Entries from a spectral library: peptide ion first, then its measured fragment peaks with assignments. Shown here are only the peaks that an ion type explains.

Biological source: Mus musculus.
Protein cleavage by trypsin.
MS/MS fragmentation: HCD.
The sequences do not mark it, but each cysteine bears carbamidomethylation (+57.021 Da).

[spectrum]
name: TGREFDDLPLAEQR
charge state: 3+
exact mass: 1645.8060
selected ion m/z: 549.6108
idx	m/z (Th)	norm. int.	annotation
1	120.081	8	imm(F)
2	157.134	8	LA-CO internal
3	158.093	3	b3^2
4	159.076	1	b2
5	175.119	11	y1
6	183.149	28	LP-CO internal
7	185.128	2	LA internal
8	211.144	9	LP internal
9	282.181	4	PLA internal
10	286.151	5	y2-NH3
11	303.178	24	y2
12	315.177	2	b3
13	357.200	28	y6^2
14	402.170	3	b7-H2O^2
15	411.174	8	b7^2
16	411.223	3	PLAE internal
17	432.220	9	y3
18	444.221	1	b4
19	486.232	1	y4-NH3
20	503.258	48	y4
21	516.246	1	b9^2
22	591.289	3	b5
23	616.342	37	y5
24	696.367	4	y6-NH3
25	706.316	12	b6
26	713.394	69	y6
27	803.332	3	b7-H2O
28	821.343	100	b7
29	906.432	3	a8
30	934.426	24	b8
Certainty: secure

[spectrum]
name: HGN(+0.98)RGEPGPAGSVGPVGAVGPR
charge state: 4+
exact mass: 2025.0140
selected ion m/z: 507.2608
idx	m/z (Th)	norm. int.	annotation
1	102.055	20	imm(E)
2	110.071	42	imm(H)
3	175.119	16	y1
4	272.172	12	y2
5	312.168	10	y3-NH3
6	329.193	26	y3
7	376.724	14	y8^2
8	403.680	19	b8^2
9	428.261	22	y4
10	487.725	25	b10^2
11	499.299	16	y5
12	516.236	35	b11^2
13	550.747	49	b12-H2O^2
14	556.320	100	y6
15	559.752	55	b12^2
16	600.281	14	b13-H2O^2
17	637.797	50	b14^2
18	652.279	14	b6
19	655.388	27	y7
20	752.440	21	y8
21	809.462	16	y9
Certainty: probable